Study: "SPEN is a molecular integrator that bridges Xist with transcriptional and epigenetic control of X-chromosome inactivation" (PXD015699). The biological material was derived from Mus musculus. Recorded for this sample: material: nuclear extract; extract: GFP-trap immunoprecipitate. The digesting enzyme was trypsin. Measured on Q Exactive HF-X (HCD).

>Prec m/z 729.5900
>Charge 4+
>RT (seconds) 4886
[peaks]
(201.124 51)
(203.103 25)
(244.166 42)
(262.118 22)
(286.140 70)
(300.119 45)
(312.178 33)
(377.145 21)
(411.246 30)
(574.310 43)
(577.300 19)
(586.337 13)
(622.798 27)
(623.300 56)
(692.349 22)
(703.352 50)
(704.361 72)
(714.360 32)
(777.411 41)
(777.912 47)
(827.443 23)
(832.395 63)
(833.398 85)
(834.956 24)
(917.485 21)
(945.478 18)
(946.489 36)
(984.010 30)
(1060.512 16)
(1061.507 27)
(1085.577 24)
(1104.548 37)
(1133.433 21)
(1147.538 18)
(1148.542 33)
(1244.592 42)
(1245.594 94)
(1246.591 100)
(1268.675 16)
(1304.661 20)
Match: TTFAWHTEDMDLYSINYLHFGEPK
Probability: 0.90
Other contenders: nothing close
PTMs: none
Elemental formula: C135H187N31O40S
Monoisotopic mass: 2914.3272 Da
Explained intensity: 13%
Cleavages seen: 7 of 23
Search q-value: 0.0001
Measured neutral mass: 2914.331 Da
Marked peaks: 203.103 (b2); 244.166 (y2); 577.300 (y5); 714.360 (y6); 827.443 (y7); 1104.548 (y9); 1304.661 (y11)
Probable co-eluting peptide: GLDISNVKHVINFDLPSDIEEYVHR, charge 4, m/z 728.12; its peaks: 286.140 (b3); 312.178 (y2); 411.246 (y3); 574.310 (y4); 703.352 (y5); 832.395 (y6); 945.478 (y7); 1060.512 (y8); 1147.538 (y9); 1244.592 (y10)